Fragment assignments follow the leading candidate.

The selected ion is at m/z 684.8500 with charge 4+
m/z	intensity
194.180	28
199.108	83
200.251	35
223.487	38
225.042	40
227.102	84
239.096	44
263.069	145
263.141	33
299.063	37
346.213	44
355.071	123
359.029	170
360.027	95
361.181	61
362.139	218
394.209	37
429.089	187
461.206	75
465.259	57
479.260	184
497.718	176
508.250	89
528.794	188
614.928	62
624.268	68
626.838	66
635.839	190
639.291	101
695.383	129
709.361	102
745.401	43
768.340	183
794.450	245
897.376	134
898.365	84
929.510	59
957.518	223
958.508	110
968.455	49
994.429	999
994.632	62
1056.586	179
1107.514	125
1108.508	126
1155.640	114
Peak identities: 199.108 (internal PE-CO), 227.102 (internal PE), 263.069 (internal DM[Oxidation]), 263.141 (internal VY), 361.181 (y3), 362.139 (internal VDM[Oxidation]), 461.206 (internal VVDM[Oxidation]), 479.260 (b8^2+), 497.718 (y8^2+), 508.250 (y4), 528.794 (b9^2+), 626.838 (b11-H2O^2+), 635.839 (b11^2+), 639.291 (y5), 695.383 (b6), 709.361 (b12^2+), 768.340 (y6), 794.450 (b7), 897.376 (y7), 957.518 (b8), 994.429 (y8), 1056.586 (b9), 1107.514 (y9), 1108.508 (y9 isotope)
Assignment: QERPLAVYVVDM[Oxidation]VLLPEEMFGER - 0.99
Mods: oxidation on M12; Calculated monoisotopic mass: 2735.3663 Da; Share of listed intensity explained: 72%; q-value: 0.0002; Neutral mass: 2735.371 Da

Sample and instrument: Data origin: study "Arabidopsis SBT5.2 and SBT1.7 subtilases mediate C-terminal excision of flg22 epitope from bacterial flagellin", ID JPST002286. Apoplastic fluid or o-chlorophenol-extracted culture medium proteins (or gel pieces) reduced with TCEP, alkylated, Lys-C/trypsin digested, C18 desalted; flagellin digests extracted without trypsin. Nano-LC C18, Q Exactive DDA, HCD top10. Experimental condition: organism: Arabidopsis thaliana; strain: Columbia; material: native 2D gel piece of submerged culture medium; genotype: wild type; medium: B5 liquid medium with 1% sucrose; extract: in-gel Lys-C/trypsin digest. Digested with trypsin. Spectra were recorded on Q Exactive using HCD fragmentation.